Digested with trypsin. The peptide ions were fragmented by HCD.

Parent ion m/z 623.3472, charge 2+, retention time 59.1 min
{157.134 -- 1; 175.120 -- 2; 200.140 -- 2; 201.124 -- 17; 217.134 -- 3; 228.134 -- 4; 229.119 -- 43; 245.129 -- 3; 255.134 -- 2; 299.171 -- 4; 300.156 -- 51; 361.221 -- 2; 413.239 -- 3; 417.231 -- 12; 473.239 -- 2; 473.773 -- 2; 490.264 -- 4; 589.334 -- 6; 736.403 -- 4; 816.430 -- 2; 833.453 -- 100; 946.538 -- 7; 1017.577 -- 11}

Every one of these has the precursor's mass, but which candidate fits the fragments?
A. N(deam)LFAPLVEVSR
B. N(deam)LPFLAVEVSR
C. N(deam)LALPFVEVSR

C; N(deam)LALPFVEVSR. Matched ions (b and y): 6 for A, 7 for B and 13 for C.

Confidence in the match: confident, 99%
Fragment matches:
833.453  y7
300.156  b3
229.119  b2
201.124  a2
417.231  y7^2+
1017.577  y9
946.538  y8
589.334  y5
490.264  y4
736.403  y6
245.129  PF internal
217.134  PF-28 internal
413.239  b4
473.239  y4-17
175.120  y1
361.221  y3
816.430  y7-17
473.773  y8^2+